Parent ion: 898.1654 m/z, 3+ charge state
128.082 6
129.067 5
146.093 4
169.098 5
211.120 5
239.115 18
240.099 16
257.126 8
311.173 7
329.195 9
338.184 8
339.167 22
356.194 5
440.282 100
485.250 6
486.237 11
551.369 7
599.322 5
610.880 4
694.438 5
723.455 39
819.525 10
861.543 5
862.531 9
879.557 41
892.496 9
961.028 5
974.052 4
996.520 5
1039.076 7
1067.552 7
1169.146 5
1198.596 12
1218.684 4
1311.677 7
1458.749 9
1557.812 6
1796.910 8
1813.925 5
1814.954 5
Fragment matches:
ion	m/z
y3	329.195
y8	879.557
y8²⁺	440.282
y11²⁺	610.880
y19²⁺	1039.076
y21²⁺	1169.146
y22²⁺	1218.684
b2	257.126
b3	356.194
b16	1813.925
y6-NH3	694.438
y8-NH3	862.531
b2-H2O	239.115
b2-NH3	240.099
b3-H2O	338.184
b3-NH3	339.167
b4-H2O	485.250
b4-NH3	486.237
b5-NH3	599.322
b16-NH3	1796.910
precursor-NH3³⁺	892.496
internal-PA	169.098
internal-PAILR	551.369
Top hit: QQVFIMAATNRPDIIDPAILRPGR, probability 0.90
Mods: none | Theoretical neutral mass: 2691.4643 Da | Matched intensity: 69% | Bonds covered: 6 of 23 | Taxon: Homo sapiens | Measured neutral mass: 2691.474 Da | Order not fixed by the main ion series: F4-I5, M6-D13, I14-D16, P17-R21, P22-R24

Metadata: The sample was sourced from Homo sapiens. The peptides come from proteins digested with trypsin. Method used for fragmentation: HCD.